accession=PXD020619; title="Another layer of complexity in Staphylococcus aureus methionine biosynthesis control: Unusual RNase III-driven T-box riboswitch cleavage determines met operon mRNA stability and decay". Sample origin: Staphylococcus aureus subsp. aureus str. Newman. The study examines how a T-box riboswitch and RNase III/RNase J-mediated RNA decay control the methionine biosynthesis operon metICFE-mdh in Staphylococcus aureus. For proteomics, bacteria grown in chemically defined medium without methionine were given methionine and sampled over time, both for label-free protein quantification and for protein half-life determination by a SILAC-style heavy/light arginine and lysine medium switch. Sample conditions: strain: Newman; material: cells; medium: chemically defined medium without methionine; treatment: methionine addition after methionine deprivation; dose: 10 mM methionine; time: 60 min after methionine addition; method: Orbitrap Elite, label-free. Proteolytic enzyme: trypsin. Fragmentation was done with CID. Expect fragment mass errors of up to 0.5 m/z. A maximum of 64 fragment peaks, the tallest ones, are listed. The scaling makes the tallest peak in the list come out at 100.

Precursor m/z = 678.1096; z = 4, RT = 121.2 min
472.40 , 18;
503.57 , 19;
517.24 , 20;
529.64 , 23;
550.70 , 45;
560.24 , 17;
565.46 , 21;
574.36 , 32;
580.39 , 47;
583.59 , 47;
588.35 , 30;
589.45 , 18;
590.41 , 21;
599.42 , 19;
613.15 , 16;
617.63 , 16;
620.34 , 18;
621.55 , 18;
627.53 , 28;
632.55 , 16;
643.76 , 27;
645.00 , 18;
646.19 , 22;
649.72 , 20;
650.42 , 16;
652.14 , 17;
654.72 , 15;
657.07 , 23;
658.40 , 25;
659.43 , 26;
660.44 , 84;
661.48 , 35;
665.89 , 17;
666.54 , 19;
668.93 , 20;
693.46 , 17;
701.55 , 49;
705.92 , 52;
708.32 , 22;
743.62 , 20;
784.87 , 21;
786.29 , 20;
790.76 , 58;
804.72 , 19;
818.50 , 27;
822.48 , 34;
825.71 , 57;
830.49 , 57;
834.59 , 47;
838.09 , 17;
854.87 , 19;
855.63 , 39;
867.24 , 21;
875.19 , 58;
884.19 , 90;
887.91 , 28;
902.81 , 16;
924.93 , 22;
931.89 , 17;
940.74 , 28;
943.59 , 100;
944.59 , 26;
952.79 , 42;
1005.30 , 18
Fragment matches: 580.39 b5 | 588.35 y5 | 693.46 b6 | 701.55 y6 | 830.49 y7 | 834.59 b14²⁺ | 884.19 b15²⁺ | 940.74 b16²⁺ | 943.59 y8 | 944.59 y8+i | 952.79 y16²⁺ | 1005.30 b17²⁺
Top hit: ANHEQIIEAIK(+57.02)EM(+15.99)SVLELNDLVK
Reliability: low, 50%
Lower-ranked matches: ANHEQIIEAIKE(+57.02)M(+15.99)SVLELNDLVK [very low, 20%]; another sequence or form [very low, 30%]
The fragments leave the site open.